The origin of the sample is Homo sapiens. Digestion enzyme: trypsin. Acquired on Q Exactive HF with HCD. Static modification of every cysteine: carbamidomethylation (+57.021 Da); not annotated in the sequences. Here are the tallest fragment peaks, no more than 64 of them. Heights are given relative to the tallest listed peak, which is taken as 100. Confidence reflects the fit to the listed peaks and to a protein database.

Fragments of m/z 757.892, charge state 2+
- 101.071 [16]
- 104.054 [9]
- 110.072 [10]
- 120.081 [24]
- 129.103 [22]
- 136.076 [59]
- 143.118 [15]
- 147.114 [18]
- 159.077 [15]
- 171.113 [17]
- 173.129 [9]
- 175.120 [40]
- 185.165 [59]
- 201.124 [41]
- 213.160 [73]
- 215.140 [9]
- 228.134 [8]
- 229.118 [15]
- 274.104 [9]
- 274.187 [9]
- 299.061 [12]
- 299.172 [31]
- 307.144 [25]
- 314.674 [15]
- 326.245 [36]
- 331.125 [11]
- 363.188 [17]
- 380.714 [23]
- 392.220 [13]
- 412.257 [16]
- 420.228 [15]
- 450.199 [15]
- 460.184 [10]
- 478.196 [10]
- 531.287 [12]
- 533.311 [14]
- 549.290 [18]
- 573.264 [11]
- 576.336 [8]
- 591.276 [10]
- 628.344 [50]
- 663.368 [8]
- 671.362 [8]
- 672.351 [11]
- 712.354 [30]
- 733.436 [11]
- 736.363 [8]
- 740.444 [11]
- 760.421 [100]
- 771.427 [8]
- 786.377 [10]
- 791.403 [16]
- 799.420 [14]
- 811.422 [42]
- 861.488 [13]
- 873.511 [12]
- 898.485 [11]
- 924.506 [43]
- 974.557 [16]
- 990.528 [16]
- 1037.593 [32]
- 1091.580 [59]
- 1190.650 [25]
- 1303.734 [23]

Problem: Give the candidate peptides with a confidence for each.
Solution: TGDGFLIVYSVTDK, secure, 99%

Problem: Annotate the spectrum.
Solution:
mz,ion
136.076,Y immonium
924.506,y8
811.422,y7
1037.593,y9
712.354,y6
120.081,F immonium
129.103,y1-H2O
549.290,y5
147.114,y1
363.188,y3
159.077,b2
450.199,a5
573.264,b6-H2O
331.125,b4
460.184,b5-H2O
591.276,b6
478.196,b5
274.104,b3
Probable co-eluting peptide: LVLVTEQSLLICK/2 at m/z 758.45, with b2 213.160, y2 307.144, b3 326.245, y3 420.228, y4 533.311, y7 861.488, y8 990.528, y9 1091.580, y10 1190.650, y11 1303.734